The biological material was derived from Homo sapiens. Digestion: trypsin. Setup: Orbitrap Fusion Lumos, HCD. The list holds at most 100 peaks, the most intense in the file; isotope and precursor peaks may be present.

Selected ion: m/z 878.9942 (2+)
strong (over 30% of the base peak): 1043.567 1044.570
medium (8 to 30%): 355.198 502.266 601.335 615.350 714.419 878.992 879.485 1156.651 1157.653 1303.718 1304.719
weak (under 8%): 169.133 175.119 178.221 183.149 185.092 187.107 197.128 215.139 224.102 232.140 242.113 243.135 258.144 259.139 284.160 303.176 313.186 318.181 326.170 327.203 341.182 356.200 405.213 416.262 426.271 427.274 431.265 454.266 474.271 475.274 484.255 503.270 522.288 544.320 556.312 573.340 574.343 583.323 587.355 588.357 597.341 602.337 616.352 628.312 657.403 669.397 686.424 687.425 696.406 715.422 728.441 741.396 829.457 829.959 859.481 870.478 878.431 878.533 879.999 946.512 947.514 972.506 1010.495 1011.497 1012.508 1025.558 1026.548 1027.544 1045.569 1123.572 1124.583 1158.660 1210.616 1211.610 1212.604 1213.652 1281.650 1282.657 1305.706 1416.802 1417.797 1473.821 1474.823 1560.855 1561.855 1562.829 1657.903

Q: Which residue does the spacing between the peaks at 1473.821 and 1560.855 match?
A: A difference of 87.034 is observed; it matches serine (S), residue mass 87.032.

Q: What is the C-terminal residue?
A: R, arginine.

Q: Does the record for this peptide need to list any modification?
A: None to report.

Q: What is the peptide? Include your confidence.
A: VPSGLFIPSMAIGAIAGR
Posterior probability: 0.99

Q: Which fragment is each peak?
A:
* 169.133 = a2
* 175.119 = y1
* 185.092 = internal-PS
* 197.128 = b2
* 224.102 = internal-PSG-H2O
* 232.140 = y2
* 242.113 = internal-PSG
* 258.144 = internal-SGL
* 284.160 = b3
* 303.176 = y3
* 313.186 = a4
* 318.181 = internal-GLF
* 341.182 = b4
* 355.198 = internal-PSGL
* 356.200 = internal-PSGL 13C
* 405.213 = internal-SGLF
* 416.262 = y4
* 426.271 = a5
* 427.274 = a5 13C
* 431.265 = internal-GLFI
* 454.266 = b5
* 502.266 = internal-PSGLF
* 503.270 = internal-PSGLF 13C
* 522.288 = y11^2
* 544.320 = y6
* 573.340 = a6
* 574.343 = a6 13C
* 583.323 = b6-H2O
* 601.335 = b6
* 602.337 = b6 13C
* 615.350 = internal-PSGLFI
* 616.352 = internal-PSGLFI 13C
* 657.403 = y7
* 686.424 = a7
* 687.425 = a7 13C
* 696.406 = b7-H2O
* 714.419 = b7
* 715.422 = b7 13C
* 728.441 = y8
* 829.457 = y17^2
* 829.959 = y17^2 13C
* 859.481 = y9
* 870.478 = parent-NH3^2
* 878.992 = parent^2
* 946.512 = y10
* 947.514 = y10 13C
* 1025.558 = y11-H2O
* 1026.548 = y11-NH3
* 1027.544 = y11-NH3 13C
* 1043.567 = y11
* 1044.570 = y11 13C
* 1045.569 = y11 13C2
* 1156.651 = y12
* 1157.653 = y12 13C
* 1158.660 = y12 13C2
* 1303.718 = y13
* 1304.719 = y13 13C
* 1416.802 = y14
* 1417.797 = y14 13C
* 1473.821 = y15
* 1474.823 = y15 13C
* 1560.855 = y16
* 1561.855 = y16 13C
* 1657.903 = y17

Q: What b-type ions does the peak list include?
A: b2, b3, b4, b5, b6 and b7.

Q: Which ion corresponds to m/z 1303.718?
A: The ion y13 accounts for m/z 1303.718: the last 13 residues (FIPSMAIGAIAGR), charge 1+.

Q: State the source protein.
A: H(+)/Cl(-) exchange transporter 3 (CLCN3, P51790), residues 522 to 539.

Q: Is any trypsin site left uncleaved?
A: No, none.